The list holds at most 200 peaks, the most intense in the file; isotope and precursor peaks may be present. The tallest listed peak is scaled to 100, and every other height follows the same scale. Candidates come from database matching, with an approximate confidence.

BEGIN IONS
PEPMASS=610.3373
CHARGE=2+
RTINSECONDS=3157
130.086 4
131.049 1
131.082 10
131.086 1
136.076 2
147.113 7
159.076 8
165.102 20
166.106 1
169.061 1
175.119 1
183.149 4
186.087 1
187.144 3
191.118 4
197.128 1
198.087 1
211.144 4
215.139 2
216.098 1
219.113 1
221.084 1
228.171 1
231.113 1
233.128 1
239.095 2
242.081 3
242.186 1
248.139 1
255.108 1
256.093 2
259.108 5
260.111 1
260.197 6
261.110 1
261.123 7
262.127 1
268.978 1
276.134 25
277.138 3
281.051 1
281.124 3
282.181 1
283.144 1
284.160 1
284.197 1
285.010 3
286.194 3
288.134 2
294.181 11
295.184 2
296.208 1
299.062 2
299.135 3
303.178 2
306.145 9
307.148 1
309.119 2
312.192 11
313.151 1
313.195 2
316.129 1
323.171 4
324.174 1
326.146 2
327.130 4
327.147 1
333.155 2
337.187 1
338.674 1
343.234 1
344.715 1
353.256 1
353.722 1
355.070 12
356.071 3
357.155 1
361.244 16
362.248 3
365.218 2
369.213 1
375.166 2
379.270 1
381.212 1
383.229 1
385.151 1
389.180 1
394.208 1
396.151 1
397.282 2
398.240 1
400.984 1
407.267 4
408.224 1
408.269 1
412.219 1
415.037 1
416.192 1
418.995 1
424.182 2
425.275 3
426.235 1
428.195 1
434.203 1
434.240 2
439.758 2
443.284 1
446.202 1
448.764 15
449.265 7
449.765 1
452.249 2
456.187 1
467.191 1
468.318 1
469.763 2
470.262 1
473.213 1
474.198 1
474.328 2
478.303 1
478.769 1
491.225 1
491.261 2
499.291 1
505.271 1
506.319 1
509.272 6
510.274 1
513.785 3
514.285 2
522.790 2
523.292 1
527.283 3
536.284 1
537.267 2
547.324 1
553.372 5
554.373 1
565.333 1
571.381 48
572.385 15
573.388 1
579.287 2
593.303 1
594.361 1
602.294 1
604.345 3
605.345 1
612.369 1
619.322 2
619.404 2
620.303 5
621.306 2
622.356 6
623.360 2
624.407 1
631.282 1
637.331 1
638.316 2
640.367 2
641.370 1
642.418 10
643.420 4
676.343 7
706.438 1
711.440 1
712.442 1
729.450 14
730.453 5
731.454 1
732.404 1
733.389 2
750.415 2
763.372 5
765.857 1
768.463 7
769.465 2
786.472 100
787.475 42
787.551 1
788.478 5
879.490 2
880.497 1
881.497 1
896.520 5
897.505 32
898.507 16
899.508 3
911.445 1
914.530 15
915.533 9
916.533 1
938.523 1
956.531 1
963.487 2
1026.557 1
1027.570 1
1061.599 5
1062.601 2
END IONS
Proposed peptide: SAFQGSAPLTIK [99%]
Modifications: none | Chemical formula: C55H90N14O17 | Calculated mass: 1218.6608 Da | Explained intensity: 71% | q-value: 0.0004 | Species: Mus musculus | Neutral mass: 1218.660 Da | Residues the ladder does not order: S1-A2
Annotation:
  786.472 y8
  571.381 y5
  787.475 y8 isotope
  897.505 y9-NH3
  276.134 internal FQ
  361.244 y3
  898.507 y9-NH3 isotope
  572.385 y5 isotope
  914.530 y9
  448.764 y9-H2O 2+
  729.450 y7
  294.181 internal PLT-H2O
  312.192 internal PLT
  642.418 y6
  131.082 a2
  915.533 y9 isotope
  306.145 b3
  159.076 b2
  449.265 y9-H2O 2+ isotope
  768.463 y8-H2O
  147.113 y1
  260.197 y2
  730.453 y7 isotope
  788.478 y8 2nd isotope
  896.520 y9-H2O
  553.372 y5-H2O
  1061.599 y10
  211.144 internal PL
  183.149 internal PL-CO
  191.118 internal AF-CO
  643.420 y6 isotope
  130.086 y1-NH3
  277.138 internal FQ isotope
  187.144 internal LT-CO
  899.508 y9-NH3 2nd isotope
  425.275 internal PLTI
  362.248 y3 isotope
  474.328 y4
  288.134 b3-H2O
  769.465 y8-H2O isotope
  522.790 y10-NH3 2+
  215.139 internal LT
  333.155 internal FQG
  313.195 internal PLT isotope
  295.184 internal PLT-H2O isotope
  1062.601 y10 isotope
  186.087 internal QG
  916.533 y9 2nd isotope
  624.407 y6-H2O
  491.225 b5
  711.440 y7-H2O
  219.113 internal AF
  573.388 y5 2nd isotope
  434.203 b4
  198.087 internal GSA-H2O
  383.229 internal APLT
  307.148 b3 isotope
  416.192 b4-H2O
  712.442 y7-H2O isotope
  343.234 y3-H2O
  313.151 internal GSAP
  731.454 y7 2nd isotope
  449.765 y9-H2O 2+ 2nd isotope
  523.292 y10-NH3 2+ isotope
  473.213 b5-H2O
  474.198 b5-NH3
  216.098 internal GSA
  197.128 internal LT-H2O
  631.282 b7-H2O
  369.213 internal SAPL
  554.373 y5-H2O isotope
  242.186 y2-H2O
  248.139 internal FQ-CO
  282.181 internal APL
Probable co-eluting peptide: IRHVISYSLSPFEQR [z=3] - y1 175.119, y2 303.178, b4 506.319, y4 579.287, b5 619.404, y5 676.343, b6 706.438, y6 763.372, b8 956.531, y8 963.487

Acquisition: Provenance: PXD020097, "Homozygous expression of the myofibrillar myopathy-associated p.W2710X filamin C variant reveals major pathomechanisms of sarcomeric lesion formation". Organism of origin: Mus musculus. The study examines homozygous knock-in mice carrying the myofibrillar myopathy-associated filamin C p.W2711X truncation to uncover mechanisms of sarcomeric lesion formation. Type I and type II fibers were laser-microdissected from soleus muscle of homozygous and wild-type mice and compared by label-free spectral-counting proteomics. Conditions of this sample: material: soleus muscle fiber sarcoplasm, laser-microdissected; extract: tryptic digest. The proteins had been digested by trypsin. The spectra were recorded on Q Exactive.